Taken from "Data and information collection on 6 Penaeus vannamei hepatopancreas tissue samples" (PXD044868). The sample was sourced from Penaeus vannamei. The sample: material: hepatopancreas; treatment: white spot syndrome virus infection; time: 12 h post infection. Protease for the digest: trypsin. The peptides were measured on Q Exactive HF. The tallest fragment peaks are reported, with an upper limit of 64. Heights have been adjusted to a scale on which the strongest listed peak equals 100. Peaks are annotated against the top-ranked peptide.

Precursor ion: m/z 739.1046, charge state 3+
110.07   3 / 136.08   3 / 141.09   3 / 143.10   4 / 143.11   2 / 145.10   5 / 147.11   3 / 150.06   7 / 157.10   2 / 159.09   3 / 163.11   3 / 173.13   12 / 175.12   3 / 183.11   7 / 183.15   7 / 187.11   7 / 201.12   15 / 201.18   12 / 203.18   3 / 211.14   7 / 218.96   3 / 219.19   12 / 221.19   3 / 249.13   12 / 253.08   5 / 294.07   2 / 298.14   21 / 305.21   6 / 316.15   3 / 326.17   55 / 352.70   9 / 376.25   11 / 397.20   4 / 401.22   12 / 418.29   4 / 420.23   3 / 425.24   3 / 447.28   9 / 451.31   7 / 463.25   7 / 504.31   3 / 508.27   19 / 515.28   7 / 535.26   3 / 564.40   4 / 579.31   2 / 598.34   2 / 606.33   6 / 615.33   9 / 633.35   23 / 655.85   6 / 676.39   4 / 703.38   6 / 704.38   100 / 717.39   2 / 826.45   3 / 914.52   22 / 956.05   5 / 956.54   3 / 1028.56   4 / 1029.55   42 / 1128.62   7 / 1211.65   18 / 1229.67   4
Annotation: {"y1": 451.31, "y2": 564.40, "b1": 420.23, "b2": 535.26, "b5²⁺": 598.34, "b6²⁺": 655.85, "b9²⁺": 826.45, "b7-H2O²⁺": 703.38, "intact tag": 305.21}
ID: [+304.2054]-DDLK[+304.2054]DDLLDLK[+304.2054]
Posterior probability: 90%
PTMs: an iTRAQ 8-plex tag on the N-terminus, an iTRAQ 8-plex tag on K4 and an iTRAQ 8-plex tag on K11
Molecular formula: C77[13C]21H167N22[15N]3O31
Calculated mass: 2214.2875 Da
Intensity explained: 7%
Bond coverage: 6 of 10
From protein: C2H2-type domain-containing protein (C7M84_023411, A0A3R7QM28)
Location: 199-209
Measured neutral mass: 2214.292 Da
Order not shown by the fragments: L3-D5, L7-D9